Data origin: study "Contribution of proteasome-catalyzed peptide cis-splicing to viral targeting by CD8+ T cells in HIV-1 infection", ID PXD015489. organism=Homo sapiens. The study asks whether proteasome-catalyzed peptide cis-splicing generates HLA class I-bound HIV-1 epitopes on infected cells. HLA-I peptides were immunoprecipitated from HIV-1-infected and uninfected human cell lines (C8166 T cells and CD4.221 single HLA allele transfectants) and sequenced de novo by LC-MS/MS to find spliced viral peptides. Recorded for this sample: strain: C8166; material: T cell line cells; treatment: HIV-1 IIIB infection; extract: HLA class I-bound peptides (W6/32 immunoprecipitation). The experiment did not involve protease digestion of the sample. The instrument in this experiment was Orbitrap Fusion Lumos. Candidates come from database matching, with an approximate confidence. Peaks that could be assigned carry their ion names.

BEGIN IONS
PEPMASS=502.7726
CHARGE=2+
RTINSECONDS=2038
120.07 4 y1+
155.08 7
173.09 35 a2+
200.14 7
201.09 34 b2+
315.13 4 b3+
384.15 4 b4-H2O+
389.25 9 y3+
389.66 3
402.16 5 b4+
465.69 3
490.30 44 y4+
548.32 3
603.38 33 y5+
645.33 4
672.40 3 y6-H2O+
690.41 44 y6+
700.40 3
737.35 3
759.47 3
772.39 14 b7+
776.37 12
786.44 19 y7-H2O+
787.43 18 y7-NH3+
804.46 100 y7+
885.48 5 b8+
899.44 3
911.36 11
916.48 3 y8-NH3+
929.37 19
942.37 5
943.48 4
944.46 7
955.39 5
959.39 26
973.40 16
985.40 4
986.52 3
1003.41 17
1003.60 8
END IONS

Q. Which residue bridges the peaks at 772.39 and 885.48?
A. The spacing comes out at 113.09. That corresponds to leucine or isoleucine (L/I), residue mass 113.08.

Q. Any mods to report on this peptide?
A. No, there is none to report.

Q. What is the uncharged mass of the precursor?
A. The neutral mass is 1003.531 Da, from (m/z − 1.00728) × 2.

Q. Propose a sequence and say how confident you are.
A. AENSLTRLT
Match confidence: 0.99

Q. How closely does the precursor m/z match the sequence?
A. Theory gives m/z 502.7722; the error is then +0.8 ppm.

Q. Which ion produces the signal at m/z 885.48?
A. The ion at m/z 885.48 is b8+, corresponding to the first 8 residues (AENSLTRL), charge 1+.

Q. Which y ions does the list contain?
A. y1, y3, y4, y5, y6 and y7.

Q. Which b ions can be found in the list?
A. b2, b3, b4, b7 and b8.